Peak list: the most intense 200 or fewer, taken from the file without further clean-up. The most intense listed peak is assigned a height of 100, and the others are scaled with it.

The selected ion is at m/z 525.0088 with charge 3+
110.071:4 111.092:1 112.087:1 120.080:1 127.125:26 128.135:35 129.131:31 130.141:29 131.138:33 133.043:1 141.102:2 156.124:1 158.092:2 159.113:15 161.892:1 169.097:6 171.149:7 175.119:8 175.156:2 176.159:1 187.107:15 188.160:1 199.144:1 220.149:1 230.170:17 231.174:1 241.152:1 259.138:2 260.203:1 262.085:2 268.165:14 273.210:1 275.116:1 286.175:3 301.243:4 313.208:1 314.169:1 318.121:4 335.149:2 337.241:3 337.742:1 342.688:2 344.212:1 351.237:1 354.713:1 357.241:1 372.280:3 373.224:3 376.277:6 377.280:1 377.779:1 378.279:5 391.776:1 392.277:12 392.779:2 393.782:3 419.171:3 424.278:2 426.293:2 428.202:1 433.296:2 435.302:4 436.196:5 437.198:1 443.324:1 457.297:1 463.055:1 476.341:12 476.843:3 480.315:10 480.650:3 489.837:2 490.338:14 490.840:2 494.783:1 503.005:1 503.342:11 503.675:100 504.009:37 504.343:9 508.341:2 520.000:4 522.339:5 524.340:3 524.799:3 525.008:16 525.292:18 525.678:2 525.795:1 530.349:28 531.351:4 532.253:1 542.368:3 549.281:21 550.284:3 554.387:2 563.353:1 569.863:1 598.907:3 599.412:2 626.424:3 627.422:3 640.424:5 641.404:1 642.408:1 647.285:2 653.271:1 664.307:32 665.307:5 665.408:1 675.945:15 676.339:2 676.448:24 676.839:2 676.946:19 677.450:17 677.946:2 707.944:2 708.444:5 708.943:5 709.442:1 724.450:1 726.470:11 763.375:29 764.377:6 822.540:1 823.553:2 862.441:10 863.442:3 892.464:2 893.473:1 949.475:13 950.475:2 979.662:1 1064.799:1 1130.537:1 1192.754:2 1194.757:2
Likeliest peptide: (tmt)-M(ox)LK(tmt)PVPGK(tmt), fairly high, 90%
Modified residues: a TMT 6/10/11-plex tag on the N-terminus, oxidation on M1, a TMT 6/10/11-plex tag on K3 and a TMT 6/10/11-plex tag on K8
Bonds covered: 6 of 7
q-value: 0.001
Organism: Gallus gallus
Neutral mass: 1572.005 Da
Order not fixed by the main ion series: P4-V5
Fragment ions: {"503.68": "precursor-CH4SO^3+", "504.01": "precursor-CH4SO^3+ iso1", "128.14": "reporter ion", "131.14": "reporter ion", "129.13": "reporter ion", "130.14": "reporter ion", "530.35": "y3", "127.13": "reporter ion", "230.17": "tag ion", "525.01": "precursor^3+", "726.47": "y5", "504.34": "precursor-CH4SO^3+ iso2", "376.28": "y1", "522.34": "b5^2+", "531.35": "y3 iso1", "542.37": "y6^2+", "598.91": "y7^2+", "433.30": "y2", "599.41": "y7^2+ iso1", "424.28": "b3^2+", "426.29": "b2-CH4SO", "377.28": "y1 iso1", "231.17": "tag ion iso1"}

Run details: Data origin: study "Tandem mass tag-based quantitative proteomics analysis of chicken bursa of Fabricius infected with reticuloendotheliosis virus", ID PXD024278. The sample analysed here came from Gallus gallus. Experimental condition: strain: specific-pathogen-free chicken; material: bursa of Fabricius; fraction: 8. The proteins underwent trypsin digestion. Instrument: Q Exactive Plus, HCD.